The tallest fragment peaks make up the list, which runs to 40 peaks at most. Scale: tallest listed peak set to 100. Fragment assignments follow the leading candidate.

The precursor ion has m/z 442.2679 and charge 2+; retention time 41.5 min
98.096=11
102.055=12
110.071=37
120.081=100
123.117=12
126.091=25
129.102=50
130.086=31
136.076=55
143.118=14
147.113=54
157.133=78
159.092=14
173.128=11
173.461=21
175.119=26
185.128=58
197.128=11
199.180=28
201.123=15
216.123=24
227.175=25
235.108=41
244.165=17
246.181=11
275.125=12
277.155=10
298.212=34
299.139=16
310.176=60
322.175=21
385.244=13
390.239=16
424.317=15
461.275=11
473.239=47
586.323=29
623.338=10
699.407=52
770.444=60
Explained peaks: {"147.113": "y1 +K", "310.176": "y2 +Y", "473.239": "y3 +Y", "586.323": "y4 +L", "699.407": "y5 +L", "770.444": "y6 +A", "185.128": "b2 +IA", "298.212": "b3 +L", "129.102": "y1-H2O", "130.086": "y1-NH3", "157.133": "a2", "199.180": "int(LL-CO)", "227.175": "int(LL)", "277.155": "int(LY)", "390.239": "int(LLY)", "461.275": "int(ALLY)", "136.076": "imm. Y"}
Possible sequences:
  IALLYYK [very weak]
  IALIYYK [very weak]
  LALLYYK [very weak]
Mass alone cannot separate the I and L versions.
Measured neutral mass: 882.521 Da

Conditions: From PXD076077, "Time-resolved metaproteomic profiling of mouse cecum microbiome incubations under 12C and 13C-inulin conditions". The digest was prepared with trypsin. These are HCD spectra acquired on Orbitrap Fusion.